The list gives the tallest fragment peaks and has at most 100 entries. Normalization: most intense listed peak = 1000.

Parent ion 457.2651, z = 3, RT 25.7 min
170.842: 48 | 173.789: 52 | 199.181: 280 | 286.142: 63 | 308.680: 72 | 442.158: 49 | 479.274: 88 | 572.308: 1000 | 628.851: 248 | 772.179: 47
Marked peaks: 199.181 a2, 286.142 int(GEV), 308.680 y5(2+), 479.274 y8(2+), 572.308 y10(2+), 628.851 y11(2+)
Leading candidate: LIGEVIELRGDR (confidence 90%)
Modified residues: none | Formula: C59H104N18O19 | Explained intensity: 90% | Backbone bonds with an ion: 4 of 11 | Protein match: V-type ATP synthase alpha chain (atpA, A0A4P9CF48) | Species: Eubacterium maltosivorans | Residues the ladder does not order: G3-E4, V5-E7, L8-R12

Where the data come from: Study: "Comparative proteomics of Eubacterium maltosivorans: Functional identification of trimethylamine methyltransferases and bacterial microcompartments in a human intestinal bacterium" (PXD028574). Sample organism: Eubacterium maltosivorans. Cell pellets were sonicated, reduced (DTT), denatured (urea), alkylated (acrylamide), cleaned up by PAC on speedbeads, trypsin-digested overnight; peptides analysed by nanoLC-MS/MS on an Orbitrap Exploris 480. The sample: material: cells; medium: basal medium with 2.5 g/L peptone and 2.5 g/L yeast extract; treatment: betaine; dose: 20 mM; time: late exponential phase. enzyme=trypsin. Instrument used: Orbitrap Exploris 480. Fragmentation used: HCD.